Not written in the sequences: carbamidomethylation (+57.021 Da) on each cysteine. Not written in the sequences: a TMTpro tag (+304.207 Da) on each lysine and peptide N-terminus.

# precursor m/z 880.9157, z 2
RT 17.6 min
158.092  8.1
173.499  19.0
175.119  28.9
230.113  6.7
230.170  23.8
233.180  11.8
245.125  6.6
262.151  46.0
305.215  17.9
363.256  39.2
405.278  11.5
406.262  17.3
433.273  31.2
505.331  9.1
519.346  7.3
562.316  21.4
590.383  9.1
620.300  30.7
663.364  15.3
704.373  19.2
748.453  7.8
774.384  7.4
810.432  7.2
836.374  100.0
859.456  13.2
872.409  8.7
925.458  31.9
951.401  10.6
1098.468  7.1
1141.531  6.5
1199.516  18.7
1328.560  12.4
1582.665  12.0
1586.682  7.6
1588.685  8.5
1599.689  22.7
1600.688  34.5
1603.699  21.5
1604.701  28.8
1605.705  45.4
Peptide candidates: {"QETFDSETQESR": "99%"}
Modified residues: only the fixed ones
Molecular formula: C66[13C]7H114N18[15N]2O30
Calculated monoisotopic mass: 1759.8185 Da
Precursor error: -1.0 ppm
Share of listed intensity explained: 54%
Bonds covered: 8 of 11
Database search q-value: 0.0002
Protein's organism: Rattus norvegicus
Residues the ladder does not order: S6-E7, T8-E10
What each peak is: 836.37 [y7], 262.15 [y2], 925.46 [b5], 433.27 [b1], 620.30 [y5], 175.12 [y1], 562.32 [b2], 1199.52 [y10], 305.22 [tag ion], 663.36 [b3], 1328.56 [y11], 405.28 [a1], 951.40 [y8], 872.41 [precursor-NH3++], 158.09 [y1-NH3], 810.43 [b4], 1098.47 [y9], 230.11 [int TQ], 245.13 [y2-NH3], 1141.53 [b7]

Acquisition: Biological source: Rattus norvegicus. Sample details: material: whole brain. The sample was digested using trypsin. Fragmentation was carried out by HCD, with Orbitrap Fusion as the instrument.